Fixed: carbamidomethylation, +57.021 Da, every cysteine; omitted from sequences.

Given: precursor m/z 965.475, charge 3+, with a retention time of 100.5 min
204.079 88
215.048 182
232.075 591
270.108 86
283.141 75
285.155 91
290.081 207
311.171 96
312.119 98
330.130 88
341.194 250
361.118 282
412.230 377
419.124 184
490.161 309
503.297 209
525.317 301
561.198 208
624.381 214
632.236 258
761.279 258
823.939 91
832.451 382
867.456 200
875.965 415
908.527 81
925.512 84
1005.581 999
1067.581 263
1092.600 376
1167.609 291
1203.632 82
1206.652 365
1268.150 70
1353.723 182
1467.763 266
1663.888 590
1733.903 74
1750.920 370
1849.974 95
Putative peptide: ACEEAAEGQVVSPVNFNSPGQVVIAGHK
Estimated confidence: very strong
PTMs: only the fixed ones
Elemental formula: C124H196N36O42S
Calculated mass: 2893.4029 Da
Bond coverage: 19 of 27
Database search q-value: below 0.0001
From protein: Malonyl CoA-acyl carrier protein transacylase (fabD, Q8X8I7)
Organism: Escherichia coli
Neutral mass: 2893.403 Da
Order not shown by the fragments: A1-C2, G8-V10, P13-V14, G20-V22, G26-K28
Peak labels: [(204.079, "a2"), (232.075, "b2"), (283.141, "internal PGQ"), (285.155, "internal GQV"), (290.081, "internal CE"), (311.171, "internal PVN"), (312.119, "internal EEA-H2O"), (330.130, "internal EEA"), (341.194, "y3"), (361.118, "b3"), (412.230, "y4"), (419.124, "internal CEE"), (490.161, "b4"), (503.297, "y10^2"), (525.317, "y5"), (561.198, "b5"), (624.381, "y6"), (632.236, "b6"), (761.279, "b7"), (823.939, "y16-NH3^2"), (832.451, "y16^2"), (867.456, "y17-NH3^2"), (875.965, "y17^2"), (908.527, "y9"), (925.512, "y18^2"), (1005.581, "y10"), (1067.581, "y21^2"), (1092.600, "y11"), (1167.609, "y23^2"), (1206.652, "y12"), (1353.723, "y13"), (1467.763, "y14"), (1663.888, "y16"), (1733.903, "y17-NH3"), (1750.920, "y17"), (1849.974, "y18")]

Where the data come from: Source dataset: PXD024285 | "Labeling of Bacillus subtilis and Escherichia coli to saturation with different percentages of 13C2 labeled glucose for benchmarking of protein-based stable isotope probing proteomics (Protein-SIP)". The study covers Escherichia coli and Bacillus subtilis subsp. subtilis 6051-HGW. Benchmark for protein-based stable isotope probing: Escherichia coli and Bacillus subtilis pure cultures were grown to saturation labeling with glucose in which 0 to 10% was replaced by single-carbon labeled 13C2 glucose (eight levels, triplicate cultures). Proteomes were measured to test algorithms estimating 13C content of peptides. Digestion: trypsin. The spectra come from Q Exactive Plus, and fragmentation was by HCD.